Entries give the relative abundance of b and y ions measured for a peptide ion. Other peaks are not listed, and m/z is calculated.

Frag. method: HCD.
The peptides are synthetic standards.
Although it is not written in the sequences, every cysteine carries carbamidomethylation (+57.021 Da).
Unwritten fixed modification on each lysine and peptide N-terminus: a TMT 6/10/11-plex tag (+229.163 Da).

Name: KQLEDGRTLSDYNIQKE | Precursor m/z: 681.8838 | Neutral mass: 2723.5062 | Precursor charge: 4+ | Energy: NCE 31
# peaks
567.9894   100 b11^3,
660.3582   50 b13^3,
536.8238   38 b5^2,
633.3769   38 y3,
505.3183   25 y2,
698.0528   25 b14^3,
740.7390   12 b15^3,
826.9439   12 y12^2,
1023.5672   12 y6
$$$$

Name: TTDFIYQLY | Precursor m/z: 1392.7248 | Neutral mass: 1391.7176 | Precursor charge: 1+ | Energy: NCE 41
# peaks
547.2925   100 b3,
694.3609   22 b4,
331.2179   8 b1,
807.4450   6 b5,
432.2656   5 b2,
970.5083   1 b6
$$$$

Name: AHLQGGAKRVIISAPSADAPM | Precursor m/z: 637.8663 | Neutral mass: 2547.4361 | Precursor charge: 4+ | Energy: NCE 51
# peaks
247.1111   100 y2,
438.2662   25 b2,
301.2073   24 b1,
551.3503   8 b3,
150.0583   7 y1,
459.9542   5 b9^3,
597.3770   5 b13^3,
340.2081   4 b4^2,
530.6716   4 b11^3,
568.3663   3 b12^3,
611.3770   3 b8^2,
679.4089   3 b4,
682.4177   3 b16^3,
795.5038   3 b11^2,
219.6367   2 b2^2,
318.1482   2 y3,
397.2296   2 b6^2,
653.4070   2 b15^3,
689.4276   2 b9^2,
738.9618   2 b10^2,
895.5619   2 b13^2,
368.7188   1 b5^2,
492.9770   1 b10^3,
621.0560   1 b14^3,
736.4304   1 b5,
793.4518   1 b6
$$$$

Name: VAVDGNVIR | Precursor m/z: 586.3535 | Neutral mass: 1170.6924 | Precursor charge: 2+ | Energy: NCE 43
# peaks
558.3358   100 y5,
175.1190   97 y1,
785.4355   49 b6,
329.2386   45 b1,
400.2757   42 b2,
614.3711   33 b4,
499.3441   22 b3,
671.3926   21 b5,
843.4683   16 y8,
288.2030   11 y2,
884.5039   7 b7,
387.2714   6 y3,
673.3628   6 y6,
772.4312   4 y7,
501.3144   2 y4
$$$$

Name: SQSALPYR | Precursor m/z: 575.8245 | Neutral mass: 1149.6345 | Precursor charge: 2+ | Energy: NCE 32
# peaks
716.4140   100 b5,
175.1190   58 y1,
603.3300   53 b4,
976.5301   29 b7,
834.4468   16 y7,
435.2350   15 y3,
706.3882   14 y6,
317.2022   11 b1,
532.2928   11 b3,
445.2608   7 b2,
548.3191   5 y4,
619.3562   5 y5,
813.4668   5 b6,
338.1823   2 y2
$$$$

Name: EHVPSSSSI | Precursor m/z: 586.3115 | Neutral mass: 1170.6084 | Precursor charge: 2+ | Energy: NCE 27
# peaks
595.3401   100 b3,
577.2828   78 y6,
520.7642   25 b8^2,
477.2481   20 b7^2,
496.2717   17 b2,
433.7321   14 b6^2,
390.2161   13 b5^2,
219.1339   12 y2,
779.4249   7 b5,
866.4570   6 b6,
346.7001   5 b4^2,
676.3512   4 y7,
953.4890   4 b7,
306.1660   3 y3,
393.1980   3 y4,
132.1019   2 y1,
359.2128   2 b1
$$$$

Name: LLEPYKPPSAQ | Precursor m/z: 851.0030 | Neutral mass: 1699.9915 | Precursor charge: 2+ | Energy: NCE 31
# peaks
585.3809   100 b3,
499.2511   98 y5,
1116.6251   76 y8,
601.8811   69 b6^2,
343.2543   42 b1,
456.3383   39 b2,
777.9684   38 b10^2,
1202.7549   36 b6,
742.4499   29 b9^2,
856.5090   19 y6,
1245.6677   17 y9,
1358.7517   15 y10,
845.4970   13 b5,
650.4075   12 b7^2,
402.1983   6 y4,
1019.5723   5 y7,
682.4337   4 b4,
558.8162   3 y8^2,
147.0764   2 y1,
218.1135   1 y2,
698.9338   1 b8^2
$$$$

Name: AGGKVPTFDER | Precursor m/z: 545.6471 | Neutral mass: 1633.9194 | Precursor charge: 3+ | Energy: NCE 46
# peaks
304.1616   100 y2,
175.1190   58 y1,
386.7577   16 b4^2,
436.2919   16 b5^2,
120.0811   9 Imm-F,
764.3574   8 y6,
301.2073   7 b1,
535.3422   5 b7^2,
666.3898   5 b9^2,
358.2288   4 b2,
415.2502   4 b3,
419.1885   3 y3,
566.2569   2 y4,
730.9111   1 b10^2,
772.5081   1 b4,
863.4258   1 y7
$$$$

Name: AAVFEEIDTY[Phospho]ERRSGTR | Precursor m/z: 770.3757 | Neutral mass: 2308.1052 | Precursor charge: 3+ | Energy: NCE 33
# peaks
603.2748   100 y9^2,
1104.5775   33 b8,
717.3303   26 y11^2,
366.7148   25 y6^2,
876.4664   23 b6,
747.4238   20 b5,
471.3128   18 b3,
175.1190   17 y1,
372.2444   13 b2,
301.2073   12 b1,
420.2201   9 y4,
618.3813   8 b4,
781.8516   7 y12^2,
867.4029   6 b12^2,
1068.0040   6 b16^2,
919.9071   5 y14^2,
989.5505   5 b7,
333.1881   4 y3,
969.4413   4 y15^2,
1577.6974   4 b11,
276.1666   3 y2,
288.6642   3 y5^2,
552.7509   3 y8^2,
576.3212   3 y5,
660.7883   3 y10^2,
945.4534   2 b13^2
$$$$

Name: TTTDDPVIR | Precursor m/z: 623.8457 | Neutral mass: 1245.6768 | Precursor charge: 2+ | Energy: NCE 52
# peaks
484.3242   100 y4,
175.1190   98 y1,
763.3671   41 b5,
648.3402   28 b4,
331.2179   22 b1,
288.2030   17 y2,
432.2656   12 b2,
533.3132   6 b3,
387.2714   4 y3,
599.3511   2 y5
$$$$

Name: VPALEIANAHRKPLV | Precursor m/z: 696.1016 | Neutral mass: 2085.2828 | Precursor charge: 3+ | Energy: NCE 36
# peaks
879.5330   100 y14^2,
880.0408   95 b12^2,
329.2386   79 b1,
674.4247   18 y10^2,
739.4551   17 b5,
685.4810   7 y4,
231.1703   5 y2,
497.3285   5 b3,
831.0067   5 y13^2,
610.4125   4 b4,
795.4881   4 y12^2,
1234.7582   4 y9,
489.8241   3 y6^2,
582.3641   3 y8^2,
617.8827   3 y9^2,
701.4119   3 b11^2,
738.9460   3 y11^2,
841.5821   3 y5,
978.6410   3 y6,
1163.7211   3 y8,
525.3427   2 y7^2,
623.3613   2 b10^2,
852.5392   2 b6,
923.5764   2 b7,
1037.6193   2 b8,
1049.6781   2 y7,
1108.6564   2 b9,
1347.8422   2 y10,
421.2947   1 y5^2,
1476.8848   1 y11
$$$$

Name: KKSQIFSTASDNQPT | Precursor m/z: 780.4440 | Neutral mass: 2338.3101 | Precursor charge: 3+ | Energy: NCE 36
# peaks
217.1183   100 y2,
941.0561   41 b11^2,
804.5081   30 b8^2,
710.4682   29 b6^2,
998.0775   28 b12^2,
753.9842   24 b7^2,
580.3920   22 b4^2,
636.9340   21 b5^2,
840.0266   21 b9^2,
1062.1068   15 b13^2,
883.5426   13 b10^2,
120.0655   5 y1,
472.8466   3 b2^2,
516.3627   3 b3^2,
1159.7766   3 b4,
587.4281   2 b1
$$$$

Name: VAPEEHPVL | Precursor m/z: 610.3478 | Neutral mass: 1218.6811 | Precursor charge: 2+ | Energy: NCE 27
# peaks
328.2231   100 y3,
544.8005   97 b8^2,
446.7399   85 b6^2,
892.4726   73 b6,
755.4137   34 b5,
495.2663   29 b7^2,
626.3711   20 b4,
400.2757   12 b2,
594.3246   9 y5,
465.2820   5 y4,
231.1703   4 y2,
891.4570   3 y8,
820.4199   2 y7
$$$$

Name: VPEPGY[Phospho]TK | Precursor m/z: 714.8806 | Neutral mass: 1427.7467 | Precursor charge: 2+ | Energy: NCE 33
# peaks
329.2386   100 b1,
1100.5227   48 y7,
874.4273   37 y5,
437.7173   32 y5^2,
555.3340   22 b3,
550.7650   11 y7^2,
376.2757   7 y1,
477.3234   4 y2,
720.3531   2 y3,
777.3745   2 y4,
426.2914   1 b2
$$$$